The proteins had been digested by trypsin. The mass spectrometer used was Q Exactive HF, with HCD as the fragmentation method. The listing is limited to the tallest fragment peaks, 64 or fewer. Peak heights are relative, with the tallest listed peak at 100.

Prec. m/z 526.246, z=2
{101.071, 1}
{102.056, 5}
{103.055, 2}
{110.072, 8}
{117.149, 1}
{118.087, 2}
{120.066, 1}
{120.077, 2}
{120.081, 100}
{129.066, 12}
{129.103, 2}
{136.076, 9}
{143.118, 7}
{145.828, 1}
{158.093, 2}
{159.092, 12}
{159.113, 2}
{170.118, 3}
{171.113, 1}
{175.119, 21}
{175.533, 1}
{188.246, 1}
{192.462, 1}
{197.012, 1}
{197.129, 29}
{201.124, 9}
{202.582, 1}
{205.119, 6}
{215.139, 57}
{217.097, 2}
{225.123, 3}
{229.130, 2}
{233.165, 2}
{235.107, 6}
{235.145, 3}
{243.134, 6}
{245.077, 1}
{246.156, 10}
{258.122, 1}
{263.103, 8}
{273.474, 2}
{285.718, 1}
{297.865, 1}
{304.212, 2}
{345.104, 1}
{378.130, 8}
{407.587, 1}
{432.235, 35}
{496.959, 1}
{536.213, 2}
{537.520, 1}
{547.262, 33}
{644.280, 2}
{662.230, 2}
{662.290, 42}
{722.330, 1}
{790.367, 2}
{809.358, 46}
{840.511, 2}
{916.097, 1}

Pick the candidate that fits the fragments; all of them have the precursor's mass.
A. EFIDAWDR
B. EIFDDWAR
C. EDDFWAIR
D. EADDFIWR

(B)
b and y ions matched: 3 for A, 7 for B, 2 for C and 1 for D.

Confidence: 99%
Peak annotations: y1 (175.119), y2 (246.156), y3 (432.235), y4 (547.262), y5 (662.290), y6 (809.358), b2 (243.134), y1-NH3 (158.093), y2-NH3 (229.130), y5-H2O (644.280), b2-H2O (225.123), a1 (102.056), a2 (215.139), FD-CO internal (235.107), WA internal (258.122), FD internal (263.103), FDD internal (378.130), imm F (120.081), imm W (159.092)